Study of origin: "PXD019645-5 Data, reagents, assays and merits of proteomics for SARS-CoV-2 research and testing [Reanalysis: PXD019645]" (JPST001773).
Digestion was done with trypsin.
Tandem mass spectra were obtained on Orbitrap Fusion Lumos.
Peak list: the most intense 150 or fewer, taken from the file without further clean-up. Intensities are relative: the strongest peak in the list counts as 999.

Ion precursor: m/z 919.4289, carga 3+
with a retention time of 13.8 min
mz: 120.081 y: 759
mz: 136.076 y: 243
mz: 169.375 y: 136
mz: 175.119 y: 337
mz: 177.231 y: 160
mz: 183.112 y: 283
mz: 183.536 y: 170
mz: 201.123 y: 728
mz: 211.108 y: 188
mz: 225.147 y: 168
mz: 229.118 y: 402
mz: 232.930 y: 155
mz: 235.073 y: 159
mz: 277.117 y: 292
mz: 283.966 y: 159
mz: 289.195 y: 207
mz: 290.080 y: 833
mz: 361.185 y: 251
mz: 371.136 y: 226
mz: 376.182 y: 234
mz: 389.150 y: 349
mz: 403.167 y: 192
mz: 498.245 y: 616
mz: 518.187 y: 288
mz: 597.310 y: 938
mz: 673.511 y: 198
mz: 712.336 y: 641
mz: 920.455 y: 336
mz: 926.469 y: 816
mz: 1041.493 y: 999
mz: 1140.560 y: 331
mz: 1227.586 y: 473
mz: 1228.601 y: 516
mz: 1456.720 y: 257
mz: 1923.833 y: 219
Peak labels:
Imm-F 120.08
Imm-Y 136.08
y1 175.12
a2 201.12
b2-H2O 211.11
b2 229.12
int(SM(ox)) 235.07
int(FE) 277.12
y3 361.19
b3 376.18
y4 498.25
y5 597.31
y6 712.34
y8 926.47
y9 1041.49
y10 1140.56
y11 1227.59
Peptide candidates: {"EVFESM(ox)NLTAYDLSVDTLDVHADR": 0.90}
Modifications: oxidation on M6; Error: +0.1 ppm; Intensity explained: 63%; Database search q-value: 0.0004; Measured neutral mass: 2755.265 Da; Stretches of unproven order: E1-V2, E4-L13, T17-L18, A22-D23